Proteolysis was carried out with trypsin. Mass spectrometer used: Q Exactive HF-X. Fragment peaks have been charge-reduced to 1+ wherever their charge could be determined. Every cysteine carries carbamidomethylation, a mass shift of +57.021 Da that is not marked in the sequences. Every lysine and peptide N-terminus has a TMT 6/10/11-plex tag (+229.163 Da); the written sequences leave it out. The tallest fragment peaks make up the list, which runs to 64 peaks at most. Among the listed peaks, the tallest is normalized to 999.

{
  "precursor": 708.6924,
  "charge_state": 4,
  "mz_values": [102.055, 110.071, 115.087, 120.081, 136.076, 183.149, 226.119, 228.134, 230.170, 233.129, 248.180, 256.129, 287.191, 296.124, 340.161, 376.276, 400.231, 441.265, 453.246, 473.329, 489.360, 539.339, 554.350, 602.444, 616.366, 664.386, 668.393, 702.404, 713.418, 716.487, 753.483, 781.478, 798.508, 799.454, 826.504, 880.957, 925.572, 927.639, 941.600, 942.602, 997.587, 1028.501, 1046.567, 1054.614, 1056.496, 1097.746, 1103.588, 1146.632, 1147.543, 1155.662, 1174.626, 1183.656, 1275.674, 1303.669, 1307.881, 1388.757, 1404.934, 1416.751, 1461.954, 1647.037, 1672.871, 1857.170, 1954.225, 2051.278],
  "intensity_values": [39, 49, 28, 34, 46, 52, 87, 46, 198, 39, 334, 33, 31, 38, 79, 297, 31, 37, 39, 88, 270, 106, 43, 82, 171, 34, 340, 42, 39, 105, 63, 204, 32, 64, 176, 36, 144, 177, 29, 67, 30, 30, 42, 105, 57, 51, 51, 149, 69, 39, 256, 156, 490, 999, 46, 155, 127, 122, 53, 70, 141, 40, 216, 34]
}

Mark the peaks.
{"376.276": "y1 +K", "473.329": "y2 +P", "927.639": "y4 +PK", "1097.746": "y6 +GL", "1307.881": "y8 +PL", "1404.934": "y9 +P", "1461.954": "y10 +G", "1647.037": "y13 +GGA", "1857.170": "y15 +PI", "1954.225": "y16 +P", "2051.278": "y17 +P", "287.191": "b1 +G", "441.265": "b3 +PG", "554.350": "b4 +L", "668.393": "b5 +N", "781.478": "b6 +L", "753.483": "a6", "226.119": "int(AGP)", "228.134": "int(IGG)", "453.246": "int(PIGGAG)", "230.170": "whole tag"}

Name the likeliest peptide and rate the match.
1. GPGLNLPPPIGGAGPPLGLPKPK | 0.99

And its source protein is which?
Proline-rich protein PRCC (PRCC, Q92733), residues 117 to 139.

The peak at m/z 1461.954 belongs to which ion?
At m/z 1461.954: y10, corresponding to the last 10 residues (GPPLGLPKPK), charge 1+.

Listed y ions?
y1, y2, y4, y6, y8, y9, y10, y13, y15, y16 and y17.